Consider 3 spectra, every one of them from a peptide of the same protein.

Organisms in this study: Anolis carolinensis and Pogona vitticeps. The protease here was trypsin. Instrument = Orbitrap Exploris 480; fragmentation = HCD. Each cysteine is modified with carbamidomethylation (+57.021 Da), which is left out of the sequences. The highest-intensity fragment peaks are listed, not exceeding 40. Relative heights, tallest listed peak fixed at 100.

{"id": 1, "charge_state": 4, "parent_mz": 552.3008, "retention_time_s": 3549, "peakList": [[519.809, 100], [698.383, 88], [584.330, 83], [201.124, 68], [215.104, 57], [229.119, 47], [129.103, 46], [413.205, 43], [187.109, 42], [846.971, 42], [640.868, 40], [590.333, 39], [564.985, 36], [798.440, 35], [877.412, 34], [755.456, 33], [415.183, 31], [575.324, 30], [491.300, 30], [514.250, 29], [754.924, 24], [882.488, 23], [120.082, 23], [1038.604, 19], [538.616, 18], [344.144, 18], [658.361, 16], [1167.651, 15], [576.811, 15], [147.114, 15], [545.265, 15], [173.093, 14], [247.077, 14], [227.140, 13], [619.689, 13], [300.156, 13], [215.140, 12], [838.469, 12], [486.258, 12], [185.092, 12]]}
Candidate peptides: {"VDVEAPSLDIEGPEGKLRGPK": "firm"}
Annotation:
129.103: y1-H2O
147.114: y1
185.092: int. PS
187.109: a2
201.124: int. SL
215.104: b2
227.140: y2-NH3
229.119: int. VE
300.156: int. VEA
344.144: int. DVE
413.205: int. PSLD
415.183: int. DVEA
486.258: a5
491.300: y9++
514.250: b5
519.809: y10++
564.985: y16+++
575.324: y11-H2O++
584.330: y11++
640.868: y12++
698.383: y13++
754.924: y14++
798.440: y15++
838.469: y16-NH3++
846.971: y16++
882.488: y17++
1038.604: y10
1167.651: y11

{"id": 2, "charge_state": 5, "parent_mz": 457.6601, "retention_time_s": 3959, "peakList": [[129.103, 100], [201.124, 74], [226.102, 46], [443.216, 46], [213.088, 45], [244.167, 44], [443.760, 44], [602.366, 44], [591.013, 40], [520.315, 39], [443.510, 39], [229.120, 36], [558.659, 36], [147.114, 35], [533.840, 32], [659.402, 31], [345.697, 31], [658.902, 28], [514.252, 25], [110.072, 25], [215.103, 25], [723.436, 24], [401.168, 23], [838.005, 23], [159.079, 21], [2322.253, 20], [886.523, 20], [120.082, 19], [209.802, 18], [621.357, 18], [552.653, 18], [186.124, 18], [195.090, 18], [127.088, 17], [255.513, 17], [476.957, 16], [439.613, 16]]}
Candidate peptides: {"VDIDAPDLELHGPEGKLKLPK": "firm"}
Annotation:
110.072: immonium H
129.103: y1-H2O
147.114: y1
215.103: b2
244.167: y2
439.613: y12+++
443.216: b4
514.252: b5
520.315: y14+++
533.840: y10++
558.659: y15+++
591.013: y16+++
602.366: y11++
658.902: y12++
659.402: y12++ 13C
723.436: y13++

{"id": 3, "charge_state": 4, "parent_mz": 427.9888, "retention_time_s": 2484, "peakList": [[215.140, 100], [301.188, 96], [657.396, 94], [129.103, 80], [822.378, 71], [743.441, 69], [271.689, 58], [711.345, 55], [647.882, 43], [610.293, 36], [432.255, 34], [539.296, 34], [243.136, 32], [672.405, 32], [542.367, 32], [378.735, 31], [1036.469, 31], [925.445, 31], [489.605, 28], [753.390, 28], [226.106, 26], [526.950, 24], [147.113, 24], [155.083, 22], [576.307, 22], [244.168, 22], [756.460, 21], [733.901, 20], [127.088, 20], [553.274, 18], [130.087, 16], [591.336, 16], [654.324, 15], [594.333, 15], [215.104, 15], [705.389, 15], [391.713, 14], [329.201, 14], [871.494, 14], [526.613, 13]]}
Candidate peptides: {"LEGDLRGPDVDLKGPK": "firm"}
Annotation:
127.088: int. GP-CO
129.103: y1-H2O
130.087: y1-NH3
147.113: y1
155.083: int. GP
215.104: int. DV
215.140: y4++
243.136: b2
244.168: y2
271.689: y5++
301.188: y3
329.201: y6++
378.735: y7++
432.255: y12+++
489.605: y14+++
542.367: y5
591.336: y11++
647.882: y12++
657.396: y6
705.389: y13++
733.901: y14++
756.460: y7
871.494: y8

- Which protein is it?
  Neuroblast differentiation-associated protein AHNAK (AHNAK, A0ABM5F573, Pogona vitticeps).